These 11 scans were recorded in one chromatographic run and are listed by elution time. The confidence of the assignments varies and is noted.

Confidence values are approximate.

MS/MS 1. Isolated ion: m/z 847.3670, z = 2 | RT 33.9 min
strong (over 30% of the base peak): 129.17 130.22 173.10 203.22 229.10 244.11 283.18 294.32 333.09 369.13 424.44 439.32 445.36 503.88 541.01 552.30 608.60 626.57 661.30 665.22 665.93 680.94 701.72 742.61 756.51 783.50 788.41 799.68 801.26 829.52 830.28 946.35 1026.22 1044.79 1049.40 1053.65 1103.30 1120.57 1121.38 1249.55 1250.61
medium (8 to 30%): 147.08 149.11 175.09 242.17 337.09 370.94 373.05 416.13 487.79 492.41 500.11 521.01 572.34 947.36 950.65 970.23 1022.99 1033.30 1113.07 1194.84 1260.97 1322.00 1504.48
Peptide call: SDLQESSTGSEYDFK at M+1
Match probability: 99%
Species: Xenopus laevis | Order not shown by the fragments: S1-D2, L3-Q4, T8-G9, S10-E11, Y12-D13
Assigned peaks:
129.17  y1-H2O
147.08  y1
175.09  a2
203.22  b2
294.32  y2
572.34  y4
788.41  y6
946.35  y8
1120.57  y10
1249.55  y11

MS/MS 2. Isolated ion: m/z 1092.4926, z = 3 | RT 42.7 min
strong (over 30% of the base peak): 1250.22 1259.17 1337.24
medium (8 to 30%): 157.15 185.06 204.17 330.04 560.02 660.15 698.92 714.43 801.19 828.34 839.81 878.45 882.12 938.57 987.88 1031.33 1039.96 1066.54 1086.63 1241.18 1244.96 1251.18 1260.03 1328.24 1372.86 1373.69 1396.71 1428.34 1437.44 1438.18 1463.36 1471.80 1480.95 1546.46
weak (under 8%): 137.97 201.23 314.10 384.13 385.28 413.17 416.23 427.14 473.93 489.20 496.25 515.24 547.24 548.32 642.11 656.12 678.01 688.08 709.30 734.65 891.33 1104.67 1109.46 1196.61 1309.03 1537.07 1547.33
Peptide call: AIMSEAGVPVIEGYHGDDQSDQHLKEQAGR + a calcium ion in place of two protons (+37.947 Da) (site open)
Match probability: 90%
Assigned peaks:
157.15  a2 or y1-H2O
185.06  b2
413.17  y4-H2O
560.02  y5
642.11  b7-H2O
660.15  b7
698.92  y12 2+
709.30  b14 2+
801.19  y7
828.34  a9
839.81  y22 3+
938.57  y8
1039.96  y18 2+
1066.54  y9
1086.63  parent-H2O 3+
1104.67  y19 2+
1250.22  y22-H2O 2+
1259.17  y22 2+
1309.03  y23 2+
1328.24  y24-H2O 2+
1337.24  y24 2+
1372.86  y25 2+
1396.71  y12
1428.34  y26-H2O 2+
1437.44  y26 2+
1471.80  y27-H2O 2+
1480.95  y27 2+
1537.07  y28-H2O 2+
1546.46  y28 2+

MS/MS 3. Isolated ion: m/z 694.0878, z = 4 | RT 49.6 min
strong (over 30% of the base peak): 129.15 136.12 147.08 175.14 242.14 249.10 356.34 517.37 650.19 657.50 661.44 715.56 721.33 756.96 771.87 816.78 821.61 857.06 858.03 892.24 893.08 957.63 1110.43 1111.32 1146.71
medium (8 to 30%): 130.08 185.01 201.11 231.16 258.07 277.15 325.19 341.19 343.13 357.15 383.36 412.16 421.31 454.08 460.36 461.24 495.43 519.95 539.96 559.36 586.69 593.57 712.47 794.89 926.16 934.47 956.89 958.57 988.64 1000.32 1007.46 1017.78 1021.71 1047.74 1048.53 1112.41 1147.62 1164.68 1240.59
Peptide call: QTLQSATEEAAEAQEEVRGFSPQHK at M+2
Match probability: 90%
Species: Xenopus laevis | Order not shown by the fragments: Q1-L3, Q4-T7, Q14-P22, Q23-H24
Assigned peaks:
129.15  y1-H2O
147.08  y1
325.19  b3-H2O
343.13  b3
412.16  y3
712.47  y12-H2O 2+ or b7-H2O
721.33  y12 2+
756.96  y13 2+
821.61  y14 2+
857.06  y15 2+
892.24  y16 2+
956.89  y17 2+
988.64  b9
1021.71  y18 2+

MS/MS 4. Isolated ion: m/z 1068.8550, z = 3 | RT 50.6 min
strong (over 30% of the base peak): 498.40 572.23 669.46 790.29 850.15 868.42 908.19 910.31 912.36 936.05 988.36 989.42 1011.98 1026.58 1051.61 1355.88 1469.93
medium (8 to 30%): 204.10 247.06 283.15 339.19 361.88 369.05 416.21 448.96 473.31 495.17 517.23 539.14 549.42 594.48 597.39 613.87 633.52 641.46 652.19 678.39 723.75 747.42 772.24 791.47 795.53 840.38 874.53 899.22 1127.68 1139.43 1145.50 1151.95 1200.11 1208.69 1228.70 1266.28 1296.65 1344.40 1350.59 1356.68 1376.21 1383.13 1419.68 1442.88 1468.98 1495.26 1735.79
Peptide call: SVLRPAVTNGMTQLPNAAEDTTTTGEGTENK at M+1
Match probability: 55%
Assigned peaks:
339.19  y6 2+
473.31  y4-H2O
498.40  b10 2+
678.39  b13 2+
840.38  b16 2+
868.42  y17 2+
1355.88  b13
1468.98  b14
1735.79  y17

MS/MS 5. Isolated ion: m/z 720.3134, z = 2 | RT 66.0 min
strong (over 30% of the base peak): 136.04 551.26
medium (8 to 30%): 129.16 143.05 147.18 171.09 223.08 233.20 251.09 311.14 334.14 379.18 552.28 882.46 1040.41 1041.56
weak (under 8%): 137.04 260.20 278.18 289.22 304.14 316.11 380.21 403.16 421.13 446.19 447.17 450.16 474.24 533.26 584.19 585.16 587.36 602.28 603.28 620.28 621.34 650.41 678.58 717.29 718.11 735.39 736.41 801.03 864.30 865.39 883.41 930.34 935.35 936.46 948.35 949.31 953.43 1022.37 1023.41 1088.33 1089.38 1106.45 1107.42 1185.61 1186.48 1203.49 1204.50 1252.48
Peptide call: GLYSAFDC[Dioxidation]TATMK
Match probability: 90%
Order not shown by the fragments: G1-L2, F6-C8
Assigned peaks:
129.16  y1-H2O
136.04  immonium Y
143.05  a2
147.18  y1
171.09  b2
260.20  y2-H2O
278.18  y2
316.11  b3-H2O
334.14  b3
379.18  y3
380.21  y3 iso1
403.16  b4-H2O
421.13  b4
450.16  y4
474.24  b5-H2O
533.26  y5-H2O
551.26  y5
552.28  y5 iso1
930.34  y8-H2O
948.35  y8
949.31  y8 iso1
1088.33  y10-H2O
1106.45  y10
1107.42  y10 iso1
1252.48  y11-NH3

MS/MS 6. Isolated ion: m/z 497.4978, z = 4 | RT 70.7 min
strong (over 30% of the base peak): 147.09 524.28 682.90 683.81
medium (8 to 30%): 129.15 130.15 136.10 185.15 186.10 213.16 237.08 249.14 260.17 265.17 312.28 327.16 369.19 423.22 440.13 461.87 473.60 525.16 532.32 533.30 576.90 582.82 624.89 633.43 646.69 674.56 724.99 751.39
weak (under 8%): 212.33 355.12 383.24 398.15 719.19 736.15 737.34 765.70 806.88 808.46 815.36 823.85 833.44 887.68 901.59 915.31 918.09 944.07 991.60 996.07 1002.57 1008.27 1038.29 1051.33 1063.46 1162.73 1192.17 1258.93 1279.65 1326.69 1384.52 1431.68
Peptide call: VLNVSGELVNEGDVTYIK with a calcium ion in place of two protons (+37.947 Da) (unlocalised)
Match probability: 90%
Assigned peaks:
129.15  y1-H2O
136.10  immonium Y
147.09  y1
185.15  a2
212.33  y3 2+
213.16  b2
260.17  y2
312.28  y5 2+
327.16  b3
369.19  b7 2+
423.22  y3
524.28  y4
525.16  y4 iso1
532.32  b10 2+
682.90  b13 2+
719.19  b7-H2O
833.44  b8-NH3
1063.46  b10

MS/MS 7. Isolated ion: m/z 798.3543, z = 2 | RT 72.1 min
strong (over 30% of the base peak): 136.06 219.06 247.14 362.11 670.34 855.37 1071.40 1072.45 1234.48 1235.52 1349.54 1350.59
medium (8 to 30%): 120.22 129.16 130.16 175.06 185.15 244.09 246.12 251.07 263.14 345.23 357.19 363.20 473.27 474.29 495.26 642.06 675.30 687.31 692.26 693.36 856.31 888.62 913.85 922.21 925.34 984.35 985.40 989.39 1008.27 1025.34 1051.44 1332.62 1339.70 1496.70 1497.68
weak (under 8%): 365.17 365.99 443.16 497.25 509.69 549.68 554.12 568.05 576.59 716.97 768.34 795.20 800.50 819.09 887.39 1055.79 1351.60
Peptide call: VFDYSEYW[Dioxidation]EVAR
Match probability: 90%
Order not shown by the fragments: none
Assigned peaks:
120.22  immonium F
136.06  immonium Y
175.06  y1
219.06  a2
246.12  y2
247.14  b2
345.23  y3
362.11  b3
363.20  b3 iso1
474.29  y4
497.25  a4
675.30  y5-NH3 or y10 2+
692.26  y5
855.37  y6
856.31  y6 iso1
887.39  b7-NH3
984.35  y7
985.40  y7 iso1
1071.40  y8
1072.45  y8 iso1
1234.48  y9
1349.54  y10
1496.70  y11
1497.68  y11 iso1

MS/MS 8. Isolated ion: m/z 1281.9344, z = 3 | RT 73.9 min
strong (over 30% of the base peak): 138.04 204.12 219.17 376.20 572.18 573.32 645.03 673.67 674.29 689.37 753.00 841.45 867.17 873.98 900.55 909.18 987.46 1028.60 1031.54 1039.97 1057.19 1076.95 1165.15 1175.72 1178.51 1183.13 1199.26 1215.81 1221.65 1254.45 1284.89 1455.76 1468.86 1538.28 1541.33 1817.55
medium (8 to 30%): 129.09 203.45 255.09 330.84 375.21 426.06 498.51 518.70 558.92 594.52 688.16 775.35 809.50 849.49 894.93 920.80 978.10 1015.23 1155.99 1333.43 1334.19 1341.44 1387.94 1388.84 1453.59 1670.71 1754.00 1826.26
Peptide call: GFVVRDAPWTTGSN[Deamidated]EKAPDMSSSEDFPSFGAPVTQK
Match probability: 55%
Next best: GFVVRDAPWTTGSNEKAPDMSSSEDFPSFGAPVTQK at M+1 (10%)
A deamidated peptide is hard to tell from a heavier isotope of the unmodified one.
Assigned peaks for the leading candidate:
129.09  y1-H2O
138.04  y2 2+
375.21  a4
376.20  y3
572.18  y5
573.32  y5 iso1
674.29  b6
688.16  b13 2+
873.98  b16 2+
1015.23  b19 2+
1028.60  b9
1031.54  y10
1178.51  y11
1333.43  b25 2+
1455.76  b27 2+

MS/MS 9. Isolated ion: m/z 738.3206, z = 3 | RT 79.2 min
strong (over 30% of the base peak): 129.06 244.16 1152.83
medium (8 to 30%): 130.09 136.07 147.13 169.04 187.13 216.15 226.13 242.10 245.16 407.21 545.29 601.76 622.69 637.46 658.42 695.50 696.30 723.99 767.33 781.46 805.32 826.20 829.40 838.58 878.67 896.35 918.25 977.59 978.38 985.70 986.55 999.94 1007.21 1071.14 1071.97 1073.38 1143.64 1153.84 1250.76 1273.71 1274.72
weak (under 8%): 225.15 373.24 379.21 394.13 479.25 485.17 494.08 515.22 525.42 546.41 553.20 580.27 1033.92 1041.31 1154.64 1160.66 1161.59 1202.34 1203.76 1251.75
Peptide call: SKYDDITPEDIMSAAMYPK plus a calcium ion in place of two protons (+37.947 Da), site not determined
Match probability: 90%
Species: Xenopus laevis
Assigned peaks:
129.06  y1-H2O
136.07  immonium Y
147.13  y1
216.15  b2
226.13  y2-H2O
244.16  y2
379.21  b3
407.21  y3
494.08  b4
525.42  b9 2+
601.76  b10 2+
658.42  b11 2+
723.99  b12 2+
767.33  y7 or b13 2+
805.32  b7-H2O
829.40  b15-H2O 2+
838.58  b15 2+
918.25  y16 2+
985.70  b17 2+
1033.92  b18 2+
1202.34  b10

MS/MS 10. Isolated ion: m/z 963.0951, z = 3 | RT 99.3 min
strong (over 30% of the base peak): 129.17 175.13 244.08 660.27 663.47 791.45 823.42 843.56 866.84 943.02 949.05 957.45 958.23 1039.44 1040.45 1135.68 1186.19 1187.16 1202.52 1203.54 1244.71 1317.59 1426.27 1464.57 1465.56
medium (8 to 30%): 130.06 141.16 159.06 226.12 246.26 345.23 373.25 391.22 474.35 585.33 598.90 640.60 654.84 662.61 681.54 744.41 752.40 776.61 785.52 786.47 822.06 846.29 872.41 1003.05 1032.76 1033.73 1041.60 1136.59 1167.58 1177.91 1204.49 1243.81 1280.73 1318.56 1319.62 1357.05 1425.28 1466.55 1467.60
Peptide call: GTDQDTGIQLEKVFDYSEYWEVAR with a calcium ion in place of two protons (+37.947 Da) (unlocalised)
Match probability: 90%
Assigned peaks:
175.13  y1
246.26  y2
345.23  y3
474.35  y4
598.90  b11 2+
660.27  y5
662.61  b12 2+
791.45  y19 3+
823.42  y6
843.56  b15 2+
846.29  y13 2+
872.41  y21 3+
957.45  parent-H2O 3+
1032.76  b18 2+
1039.44  y8
1135.68  y18 2+
1186.19  y19 2+
1202.52  y9
1203.54  y9 iso1
1243.81  y20 2+
1317.59  y10
1318.56  y10 iso1
1357.05  b23 2+
1464.57  y11
1465.56  y11 iso1

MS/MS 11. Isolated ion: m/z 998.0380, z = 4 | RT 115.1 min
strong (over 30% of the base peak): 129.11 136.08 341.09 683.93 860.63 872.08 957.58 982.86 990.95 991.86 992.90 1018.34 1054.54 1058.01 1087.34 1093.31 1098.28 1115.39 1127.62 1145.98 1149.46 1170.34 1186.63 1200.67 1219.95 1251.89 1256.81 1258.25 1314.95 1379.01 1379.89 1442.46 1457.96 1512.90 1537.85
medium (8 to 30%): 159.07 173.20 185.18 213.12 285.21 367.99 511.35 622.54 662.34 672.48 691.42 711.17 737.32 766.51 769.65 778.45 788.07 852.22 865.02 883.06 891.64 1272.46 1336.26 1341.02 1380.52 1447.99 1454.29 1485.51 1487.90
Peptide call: VIQGLYSGVTTIELDTLAAETAATLTTKHPDYAILAAR[Deamidated]
Match probability: 85%
Order not shown by the fragments: V1-I2, Q3-L5, Y6-E13, T16-A22, A23-L25, T26-K28, H29-D31, Y32-A37
Assigned peaks:
136.08  immonium Y
159.07  y1-NH3
185.18  a2
213.12  b2
511.35  b5
778.45  y7
872.08  y16 2+
1058.01  y20 2+ or y30 3+
1115.39  b22-H2O 2+
1127.62  y10
1200.67  y23 2+
1258.25  y24 2+
1272.46  b37 3+
1314.95  y25 2+
1457.96  y13

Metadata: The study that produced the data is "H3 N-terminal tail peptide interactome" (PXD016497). Species: Xenopus laevis. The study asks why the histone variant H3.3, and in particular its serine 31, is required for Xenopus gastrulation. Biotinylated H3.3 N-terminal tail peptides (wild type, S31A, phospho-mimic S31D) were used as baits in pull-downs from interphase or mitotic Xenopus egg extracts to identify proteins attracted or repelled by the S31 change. The proteins were cleaved with trypsin. These are HCD spectra acquired on Orbitrap Fusion. MS2 resolution: low (0.5 m/z tolerance).